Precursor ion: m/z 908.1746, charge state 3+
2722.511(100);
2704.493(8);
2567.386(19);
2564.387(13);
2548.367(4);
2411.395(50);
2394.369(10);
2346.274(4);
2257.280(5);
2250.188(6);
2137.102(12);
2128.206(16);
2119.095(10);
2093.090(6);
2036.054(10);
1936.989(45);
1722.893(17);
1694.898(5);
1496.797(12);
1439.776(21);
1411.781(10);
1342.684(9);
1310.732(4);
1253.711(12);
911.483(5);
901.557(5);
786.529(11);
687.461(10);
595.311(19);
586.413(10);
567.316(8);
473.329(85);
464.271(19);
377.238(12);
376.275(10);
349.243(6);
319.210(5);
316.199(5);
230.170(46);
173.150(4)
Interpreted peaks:
whole tag 230.170
a1 349.243
y1 376.275
b1 377.238
b2 464.271
y2 473.329
a3 567.316
y3 586.413
b3 595.311
y4 687.461
y5 786.529
y6 901.557
b13^2 911.483
b7 1253.711
b8 1310.732
a9 1411.781
b9 1439.776
b10 1496.797
a12 1694.898
b12 1722.893
b14 1936.989
b15 2036.054
b16-H2O 2119.095
y16 2128.206
b16 2137.102
b17 2250.188
y18 2346.274
p 2722.511
Proposed sequence: [TMT6plex]-FSMPGFK[TMT6plex]GEGPEVDVTLPK[TMT6plex], secure, 99%
Precursor mass error: -0.0 ppm
Explained intensity: 79%
Bond coverage: 14 of 18
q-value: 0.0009
Residues whose order the peaks leave open: P4-K7, P11-E12

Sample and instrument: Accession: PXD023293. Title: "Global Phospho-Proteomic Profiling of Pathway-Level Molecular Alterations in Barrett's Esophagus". The sample was obtained from Homo sapiens. Sample details: material: esophageal biopsy; multiplexed: Barrett's esophagus, paired adjacent normal and non-Barrett's control biopsies. The proteins were cleaved with trypsin. Mass spectrometer used: Q Exactive HF-X. These are deconvoluted peaks, so an ion of higher charge, the precursor included, can appear at its 1+ m/z.